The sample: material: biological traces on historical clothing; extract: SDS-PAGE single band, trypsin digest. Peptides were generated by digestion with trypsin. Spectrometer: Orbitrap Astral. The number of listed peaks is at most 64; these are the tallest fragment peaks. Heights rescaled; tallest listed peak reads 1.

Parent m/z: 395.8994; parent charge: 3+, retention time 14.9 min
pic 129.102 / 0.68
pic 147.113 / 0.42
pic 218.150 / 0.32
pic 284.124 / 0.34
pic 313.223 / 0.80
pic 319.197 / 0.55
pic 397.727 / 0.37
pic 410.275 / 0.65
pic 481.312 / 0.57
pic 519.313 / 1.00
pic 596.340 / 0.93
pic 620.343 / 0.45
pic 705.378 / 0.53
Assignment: KALPADASITAK
Probability: 0.99
Molecular formula: C52H92N14O17
Calculated monoisotopic mass: 1184.6765 Da
Matched intensity: 89%
Bonds covered: 8 of 11
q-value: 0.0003
Observed mass: 1184.676 Da
Order not shown by the fragments: K1-L3, S8-I9
Marked peaks:
- 129.102: y1-H2O
- 147.113: y1
- 218.150: y2
- 284.124: internal PAD
- 313.223: b3
- 319.197: y3
- 410.275: b4
- 481.312: b5
- 519.313: y5
- 596.340: b6
- 705.378: y7